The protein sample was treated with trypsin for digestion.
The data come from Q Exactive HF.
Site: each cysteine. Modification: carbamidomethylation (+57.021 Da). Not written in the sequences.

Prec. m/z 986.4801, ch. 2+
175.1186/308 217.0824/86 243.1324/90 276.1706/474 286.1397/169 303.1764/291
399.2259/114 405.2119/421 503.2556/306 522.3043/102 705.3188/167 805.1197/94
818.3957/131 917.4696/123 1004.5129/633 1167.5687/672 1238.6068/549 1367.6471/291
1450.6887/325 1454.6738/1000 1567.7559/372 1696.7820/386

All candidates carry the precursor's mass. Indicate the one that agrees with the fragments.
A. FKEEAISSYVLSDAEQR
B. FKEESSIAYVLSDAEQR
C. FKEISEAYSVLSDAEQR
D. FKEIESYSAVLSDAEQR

Selected: C, FKEISEAYSVLSDAEQR. Tally of matched b and y ions: 11 for A, 10 for B, 15 for C and 12 for D.

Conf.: fairly high
Peak annotations: 175.12 (y1), 303.18 (y2), 503.26 (y4), 705.32 (y6), 818.40 (y7), 917.47 (y8), 1004.51 (y9), 1167.57 (y10), 1238.61 (y11), 1367.65 (y12), 1454.67 (y13), 1567.76 (y14), 1696.78 (y15), 276.17 (b2), 405.21 (b3), 217.08 (internal SE), 243.13 (internal EI)